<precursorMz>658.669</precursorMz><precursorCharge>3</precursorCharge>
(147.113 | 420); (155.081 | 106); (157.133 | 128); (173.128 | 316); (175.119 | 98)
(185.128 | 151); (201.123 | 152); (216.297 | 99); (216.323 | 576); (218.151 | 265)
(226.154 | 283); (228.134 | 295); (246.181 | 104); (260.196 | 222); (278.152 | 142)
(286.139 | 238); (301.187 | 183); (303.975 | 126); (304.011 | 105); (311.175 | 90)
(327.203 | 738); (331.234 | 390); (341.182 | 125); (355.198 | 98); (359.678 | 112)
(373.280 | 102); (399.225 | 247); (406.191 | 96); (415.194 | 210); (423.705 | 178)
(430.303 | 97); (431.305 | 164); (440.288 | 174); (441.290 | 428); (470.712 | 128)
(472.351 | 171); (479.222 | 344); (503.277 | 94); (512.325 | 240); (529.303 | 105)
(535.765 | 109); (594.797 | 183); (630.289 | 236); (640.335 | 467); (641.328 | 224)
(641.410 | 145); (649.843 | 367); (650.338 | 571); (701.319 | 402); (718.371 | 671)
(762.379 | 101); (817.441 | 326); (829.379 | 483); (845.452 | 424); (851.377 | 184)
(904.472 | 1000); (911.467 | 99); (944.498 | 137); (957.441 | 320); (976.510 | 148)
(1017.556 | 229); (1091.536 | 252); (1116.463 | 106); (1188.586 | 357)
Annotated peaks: y8 (904.47); y6 (718.37); b7 (829.38); y1 (147.11); b6 (701.32); b8 2+ (479.22); y7 (817.44); b8 (957.44); b5 (630.29); y9 (1017.56); b7 2+ (415.19); b8-NH3 2+ (470.71); b9 2+ (535.77); y2 (246.18); b7-H2O 2+ (406.19); y4 (503.28)
Candidate: QRDETAQQLSVSQEQVK
ID confidence: near certain
PTMs: none
Formula: C80H136N26O32
Precursor neutral mass: 1972.985 Da
Likely also present: KPDTIEVQQMK [z=2] - b2 (226.15); y2 (278.15); b3 (341.18); y6 (762.38); y8 (976.51); y9 (1091.54); y10 (1188.59)

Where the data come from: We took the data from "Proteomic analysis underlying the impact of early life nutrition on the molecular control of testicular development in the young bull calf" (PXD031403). The sample under study is from Bos taurus. Sample conditions: material: testes parenchyma. Proteolytic enzyme: trypsin. Which instrument and fragmentation? Q Exactive and HCD.